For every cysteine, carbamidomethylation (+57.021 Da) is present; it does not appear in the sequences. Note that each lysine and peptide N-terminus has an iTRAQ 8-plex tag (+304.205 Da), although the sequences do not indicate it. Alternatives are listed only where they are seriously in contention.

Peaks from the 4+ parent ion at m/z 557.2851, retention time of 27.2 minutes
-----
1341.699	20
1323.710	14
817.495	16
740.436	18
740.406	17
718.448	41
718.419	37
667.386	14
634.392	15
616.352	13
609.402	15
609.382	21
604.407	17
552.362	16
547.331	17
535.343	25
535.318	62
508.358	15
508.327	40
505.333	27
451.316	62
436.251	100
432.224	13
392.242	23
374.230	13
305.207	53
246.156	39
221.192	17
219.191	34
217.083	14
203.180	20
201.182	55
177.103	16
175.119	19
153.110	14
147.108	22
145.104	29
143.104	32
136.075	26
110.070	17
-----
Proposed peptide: MVVDEDSEGFGFTGK
ID confidence: 90%
Modified residues: only the fixed ones
Formula: C84[13C]14H152N22[15N]2O32S
Calculated mass: 2225.1136 Da
Precursor error: -1.0 ppm
Matched intensity: 28%
Measured neutral mass: 2225.111 Da
Residues the ladder does not order: D4-F12, T13-G14
Marked peaks: 246.156 is y2-NH3(2+), 436.251 is b1, 451.316 is y1, 535.318 is b2, 609.382 is y3, 634.392 is b3

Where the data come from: The sample was obtained from Arachis hypogaea. Sample conditions: run type: fraction series; material: shell; extract: high-pH reversed-phase peptide fraction; itraq channels: mixed treatment conditions. Proteolysis was carried out with trypsin. Which instrument? TripleTOF 5600.